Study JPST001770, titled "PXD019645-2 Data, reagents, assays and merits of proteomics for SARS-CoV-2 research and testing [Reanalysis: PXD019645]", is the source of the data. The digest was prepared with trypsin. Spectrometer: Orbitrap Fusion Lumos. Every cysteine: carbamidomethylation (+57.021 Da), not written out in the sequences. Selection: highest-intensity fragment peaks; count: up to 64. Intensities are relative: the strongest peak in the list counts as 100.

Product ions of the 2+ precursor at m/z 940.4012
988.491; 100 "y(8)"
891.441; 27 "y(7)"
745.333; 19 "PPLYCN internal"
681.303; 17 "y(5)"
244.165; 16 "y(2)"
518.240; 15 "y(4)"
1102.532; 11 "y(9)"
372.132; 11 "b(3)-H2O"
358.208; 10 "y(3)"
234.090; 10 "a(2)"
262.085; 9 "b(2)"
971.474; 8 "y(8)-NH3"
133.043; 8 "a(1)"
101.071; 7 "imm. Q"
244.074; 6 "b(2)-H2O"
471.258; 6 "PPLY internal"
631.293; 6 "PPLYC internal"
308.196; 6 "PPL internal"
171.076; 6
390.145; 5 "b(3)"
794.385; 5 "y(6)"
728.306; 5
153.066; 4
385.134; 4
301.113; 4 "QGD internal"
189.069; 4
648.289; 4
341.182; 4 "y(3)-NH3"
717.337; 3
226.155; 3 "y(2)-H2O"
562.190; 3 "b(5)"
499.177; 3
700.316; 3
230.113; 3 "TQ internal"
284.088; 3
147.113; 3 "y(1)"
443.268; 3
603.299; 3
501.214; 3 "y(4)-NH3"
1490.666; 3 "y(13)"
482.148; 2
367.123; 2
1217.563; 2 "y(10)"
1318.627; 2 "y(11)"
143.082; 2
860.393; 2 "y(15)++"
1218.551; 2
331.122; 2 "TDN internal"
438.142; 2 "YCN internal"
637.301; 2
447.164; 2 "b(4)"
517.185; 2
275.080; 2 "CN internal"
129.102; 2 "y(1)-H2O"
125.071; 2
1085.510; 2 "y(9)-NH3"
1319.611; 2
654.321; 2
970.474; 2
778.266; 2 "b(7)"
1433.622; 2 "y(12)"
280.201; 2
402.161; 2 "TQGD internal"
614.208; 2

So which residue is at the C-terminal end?
Lysine (K)

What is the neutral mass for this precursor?
Neutral mass = 2 × (m/z − 1.00728) = 1878.788 Da.

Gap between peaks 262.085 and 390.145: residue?
A residue mass of 128.059, that of glutamine (Q), matches the observed gap of 128.060.

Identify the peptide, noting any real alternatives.
CTQGDTDNPPLYCNPK (0.99)

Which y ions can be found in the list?
y1, y2, y3, y4, y5, y6, y7, y8, y9, y10, y11, y12, y13 and y15.